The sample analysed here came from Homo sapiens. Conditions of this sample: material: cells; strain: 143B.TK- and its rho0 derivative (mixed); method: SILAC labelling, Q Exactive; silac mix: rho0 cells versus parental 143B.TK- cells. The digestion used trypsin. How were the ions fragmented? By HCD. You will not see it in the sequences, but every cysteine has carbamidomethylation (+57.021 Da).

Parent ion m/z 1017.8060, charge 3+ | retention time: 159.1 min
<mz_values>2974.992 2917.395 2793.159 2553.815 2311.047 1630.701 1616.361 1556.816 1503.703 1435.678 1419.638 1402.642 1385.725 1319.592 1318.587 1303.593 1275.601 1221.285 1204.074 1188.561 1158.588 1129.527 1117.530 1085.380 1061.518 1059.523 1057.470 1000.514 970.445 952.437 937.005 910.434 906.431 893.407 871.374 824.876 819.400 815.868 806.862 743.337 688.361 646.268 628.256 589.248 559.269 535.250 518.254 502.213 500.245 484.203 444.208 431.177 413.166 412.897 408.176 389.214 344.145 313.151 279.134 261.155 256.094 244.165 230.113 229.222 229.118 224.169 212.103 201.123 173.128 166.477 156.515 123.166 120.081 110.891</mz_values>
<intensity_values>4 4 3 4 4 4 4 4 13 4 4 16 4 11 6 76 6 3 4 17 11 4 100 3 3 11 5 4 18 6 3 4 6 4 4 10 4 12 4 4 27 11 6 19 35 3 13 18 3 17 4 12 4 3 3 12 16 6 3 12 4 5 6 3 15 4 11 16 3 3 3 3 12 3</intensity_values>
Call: DLDSASGPQVSNFTQTVDAPNSMGLEQNK via the M+1 peak 90%
PTMs: none
Formula: C126H200N36O50S
Calculated monoisotopic mass: 3049.3935 Da
Intensity explained: 75%
Cleavages seen: 21 of 28
From protein: Histone-lysine N-methyltransferase 2A (KMT2A, Q03164)
Species: Homo sapiens
Precursor neutral mass: 3050.396 Da (M+1 peak)
Peaks accounted for: 1117.530 y10+ | 1303.593 y12+ | 559.269 y10++ | 688.361 y6+ | 589.248 b6+ | 970.445 b10+ | 502.213 b5+ | 484.203 b5-H2O+ | 1188.561 y11+ | 201.123 a2+ | 344.145 b3+ | 229.118 b2+ | 1503.703 y14+ | 518.254 y4+ | 261.155 y2+ | 120.081 imm. F | 431.177 b4+ | 389.214 y3+ | 212.103 PN internal | 1319.592 b13+ isotope | 646.268 b7+ | 906.431 y8+ | 230.113 TQ internal | 313.151 ASGP internal | 952.437 b10-H2O+ | 1318.587 b13+ | 628.256 b7-H2O+ | 1057.470 b11+ | 444.208 QTVD internal | 871.374 b9+ | 413.166 b4-H2O+ | 819.400 y7+ | 1419.638 b14+ | 500.245 y4-H2O+